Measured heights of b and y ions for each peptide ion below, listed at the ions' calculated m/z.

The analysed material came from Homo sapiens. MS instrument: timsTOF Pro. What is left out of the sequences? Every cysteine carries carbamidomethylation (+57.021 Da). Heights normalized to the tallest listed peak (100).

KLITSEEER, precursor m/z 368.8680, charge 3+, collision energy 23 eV
304.162, 87% "y2"
433.204, 100% "y3"
456.318, 89% "b4"
543.350, 56% "b5"
562.247, 50% "y4"
649.279, 42% "y5"

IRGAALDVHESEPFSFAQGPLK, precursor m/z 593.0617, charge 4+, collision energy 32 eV
414.271, 18% "y4"
467.267, 100% "b9^2+"
469.288, 28% "b5"
531.788, 32% "b10^2+"
575.304, 27% "b11^2+"
613.367, 11% "y6"
639.826, 31% "b12^2+"
697.399, 27% "b7"
760.435, 13% "y7"
796.468, 16% "b8"
805.402, 24% "b15^2+"
847.467, 16% "y8"
933.526, 25% "b9"
994.536, 18% "y9"
1278.644, 16% "b12"

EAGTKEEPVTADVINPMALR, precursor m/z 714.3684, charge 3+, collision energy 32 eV
288.203, 42% "y2"
294.170, 41% "y5^2+"
351.192, 40% "y6^2+"
359.240, 69% "y3"
407.734, 45% "y7^2+"
421.698, 100% "b8^2+"
471.232, 46% "b9^2+"
487.251, 19% "b5"
490.281, 28% "y4"
514.781, 46% "y9^2+"
521.756, 30% "b10^2+"
550.300, 25% "y10^2+"
557.275, 37% "b11^2+"
587.333, 73% "y5"
614.788, 36% "b12^2+"
616.294, 41% "b6"
664.322, 45% "b13^2+"
701.376, 66% "y6"
720.865, 43% "b14^2+"
745.336, 37% "b7"
814.460, 55% "y7"
913.529, 25% "y8"
941.457, 44% "b9"
942.498, 11% "y17^2+"
971.009, 34% "y18^2+"
1028.556, 10% "y9"
1042.505, 14% "b10"
1099.593, 19% "y10"
1113.542, 24% "b11"
1200.641, 39% "y11"
1228.569, 15% "b12"
1327.638, 28% "b13"

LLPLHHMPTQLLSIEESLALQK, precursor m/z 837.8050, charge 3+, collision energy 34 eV
227.175, 6% "b2"
275.171, 56% "y2"
388.255, 36% "y3"
421.739, 78% "b7^2+"
459.293, 57% "y4"
520.789, 44% "b9^2+"
572.377, 52% "y5"
574.371, 27% "b5"
584.818, 55% "b10^2+"
615.851, 30% "y11^2+"
641.360, 94% "b11^2+"
659.409, 27% "y6"
697.902, 100% "b12^2+"
711.430, 37% "b6"
741.419, 71% "b13^2+"
786.946, 48% "y14^2+"
788.451, 87% "y7"
797.961, 43% "b14^2+"
835.472, 42% "y15^2+"
842.471, 27% "b7"
862.482, 66% "b15^2+"
900.992, 29% "y16^2+"
917.494, 73% "y8"
927.003, 51% "b16^2+"
969.522, 27% "y17^2+"
1030.578, 53% "y9"
1040.571, 13% "b9"
1117.610, 73% "y10"
1143.120, 46% "y20^2+"
1168.630, 61% "b10"
1230.694, 42% "y11"
1343.778, 35% "y12"

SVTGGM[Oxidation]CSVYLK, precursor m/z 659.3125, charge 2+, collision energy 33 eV
260.197, 57% "y2"
288.155, 100% "b3"
423.260, 94% "y3"
609.361, 74% "y5"
709.264, 54% "b7"
769.391, 30% "y6"
916.427, 33% "y7"
973.448, 45% "y8"
1030.470, 28% "y9"
1131.517, 17% "y10"
1171.512, 42% "b11"

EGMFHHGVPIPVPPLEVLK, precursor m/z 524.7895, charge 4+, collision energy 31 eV
349.726, 53% "y6^2+"
398.252, 100% "y7^2+"
398.663, 71% "b7^2+"
448.198, 71% "b8^2+"
496.724, 53% "b9^2+"
553.266, 53% "b10^2+"
601.381, 21% "y11^2+"
601.392, 53% "y5"
698.445, 54% "y6"
739.298, 35% "b6"
748.379, 23% "b14^2+"
795.497, 40% "y7"
796.320, 5% "b7"
895.388, 19% "b8"

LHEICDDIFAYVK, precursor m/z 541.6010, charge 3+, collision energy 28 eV
327.157, 32% "b5^2+"
380.193, 38% "b3"
409.245, 35% "y3"
442.184, 65% "b7^2+"
480.282, 58% "y4"
493.277, 21% "b4"
565.763, 33% "y9^2+"
627.350, 100% "y5"
653.308, 5% "b5"
686.826, 25% "y11^2+"
740.434, 30% "y6"
768.334, 39% "b6"
855.461, 32% "y7"
883.361, 55% "b7"
970.488, 31% "y8"
996.445, 31% "b8"

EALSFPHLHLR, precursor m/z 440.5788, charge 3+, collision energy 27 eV
288.203, 90% "y2"
338.206, 6% "y5^2+"
386.732, 24% "y6^2+"
425.262, 28% "y3"
460.267, 75% "y7^2+"
503.783, 46% "y8^2+"
538.346, 83% "y4"
560.325, 48% "y9^2+"
675.405, 25% "y5"
772.458, 100% "y6"
1006.558, 11% "y8"

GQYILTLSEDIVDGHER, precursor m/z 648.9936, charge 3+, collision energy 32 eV
349.151, 44% "b3"
441.220, 94% "y3"
462.235, 64% "b4"
470.728, 41% "y8^2+"
498.242, 46% "y4"
575.319, 74% "b5"
578.765, 79% "y10^2+"
613.269, 68% "y5"
635.307, 60% "y11^2+"
676.366, 54% "b6"
685.831, 50% "y12^2+"
712.337, 30% "y6"
742.373, 63% "y13^2+"
798.915, 100% "y14^2+"
825.421, 65% "y7"
880.447, 59% "y15^2+"
940.448, 67% "y8"
1069.491, 39% "y9"
1156.523, 37% "y10"
1269.607, 33% "y11"
1483.739, 68% "y13"

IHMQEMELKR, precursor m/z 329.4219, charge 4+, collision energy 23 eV
303.214, 70% "y2"
416.298, 36% "y3"
510.249, 8% "b4"
545.341, 100% "y4"
770.332, 46% "b6"

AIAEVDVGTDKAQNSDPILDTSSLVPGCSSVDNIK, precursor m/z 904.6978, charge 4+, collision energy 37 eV
256.166, 69% "b3"
374.240, 57% "y3"
385.208, 100% "b4"
484.277, 60% "b5"
489.267, 57% "y4"
538.756, 91% "y10^2+"
588.290, 62% "y11^2+"
599.304, 41% "b6"
675.367, 31% "y6"
698.372, 52% "b7"
706.854, 99% "b14^2+"
755.393, 59% "b8"
762.399, 36% "y7"
856.410, 54% "b17^2+"
856.441, 68% "b9"
912.952, 98% "b18^2+"
922.430, 29% "y8"
979.451, 59% "y9"
1001.512, 34% "y19^2+"
1027.008, 62% "b20^2+"
1076.504, 59% "y10"
1077.532, 43% "b21^2+"
1099.563, 44% "b11"
1175.573, 41% "y11"
1221.106, 71% "b24^2+"
1298.659, 30% "b13"
1614.761, 8% "b16"

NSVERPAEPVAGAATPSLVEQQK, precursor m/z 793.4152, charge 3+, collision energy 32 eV
301.151, 45% "b3"
403.230, 23% "y3"
430.193, 43% "b4"
442.217, 37% "b8^2+"
464.759, 86% "y8^2+"
490.743, 32% "b9^2+"
515.282, 17% "y9^2+"
532.273, 40% "y4"
540.278, 65% "b10^2+"
550.801, 4% "y10^2+"
575.796, 31% "b11^2+"
586.294, 35% "b5"
586.320, 19% "y11^2+"
604.307, 98% "b12^2+"
614.830, 37% "y12^2+"
631.341, 26% "y5"
639.826, 52% "b13^2+"
650.349, 65% "y13^2+"
675.344, 71% "b14^2+"
683.347, 4% "b6"
725.868, 51% "b15^2+"
744.425, 34% "y6"
748.409, 42% "y15^2+"
754.384, 18% "b7"
831.457, 33% "y7"
848.449, 25% "y17^2+"
874.452, 28% "b18^2+"
883.427, 51% "b8"
928.510, 100% "y8"
975.026, 13% "y19^2+"
1029.557, 32% "y9"
1039.547, 13% "y20^2+"
1052.537, 27% "b21^2+"
1079.548, 10% "b10"
1100.595, 36% "y10"
1150.585, 18% "b11"
1207.607, 56% "b12"
1228.653, 23% "y12"
1299.690, 25% "y13"
1349.681, 5% "b14"
1398.759, 29% "y14"
1450.729, 9% "b15"

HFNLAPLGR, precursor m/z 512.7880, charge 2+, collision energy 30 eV
285.135, 70% "b2"
399.178, 59% "b3"
442.277, 45% "y4"
513.314, 58% "y5"
583.299, 33% "b5"
626.398, 39% "y6"
740.441, 92% "y7"
887.510, 100% "y8"